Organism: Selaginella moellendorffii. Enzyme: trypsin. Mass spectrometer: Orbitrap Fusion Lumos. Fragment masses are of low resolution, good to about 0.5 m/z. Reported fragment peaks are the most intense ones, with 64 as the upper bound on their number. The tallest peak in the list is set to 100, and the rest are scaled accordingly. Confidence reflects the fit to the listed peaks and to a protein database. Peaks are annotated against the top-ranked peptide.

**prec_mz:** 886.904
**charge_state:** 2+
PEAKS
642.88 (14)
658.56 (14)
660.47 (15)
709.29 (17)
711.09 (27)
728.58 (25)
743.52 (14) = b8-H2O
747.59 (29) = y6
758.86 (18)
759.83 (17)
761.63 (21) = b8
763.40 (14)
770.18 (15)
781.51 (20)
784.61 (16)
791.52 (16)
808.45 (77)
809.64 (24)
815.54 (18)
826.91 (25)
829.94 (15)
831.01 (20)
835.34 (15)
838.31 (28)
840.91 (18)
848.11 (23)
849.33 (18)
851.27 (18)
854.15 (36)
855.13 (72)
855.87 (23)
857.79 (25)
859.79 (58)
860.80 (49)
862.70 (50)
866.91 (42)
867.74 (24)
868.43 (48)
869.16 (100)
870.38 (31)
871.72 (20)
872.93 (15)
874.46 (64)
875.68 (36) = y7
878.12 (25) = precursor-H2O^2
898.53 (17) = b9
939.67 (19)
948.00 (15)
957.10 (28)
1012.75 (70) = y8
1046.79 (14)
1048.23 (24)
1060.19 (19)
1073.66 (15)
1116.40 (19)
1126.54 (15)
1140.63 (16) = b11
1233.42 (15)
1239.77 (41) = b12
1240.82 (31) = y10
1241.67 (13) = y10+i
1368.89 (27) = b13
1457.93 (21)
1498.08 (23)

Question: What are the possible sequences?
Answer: {"ASSASEDIHQNVEEEK": "near certain, 99%"}

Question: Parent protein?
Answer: Uncharacterized protein (SELMODRAFT_446268, D8SPZ7), residues 4015 to 4030.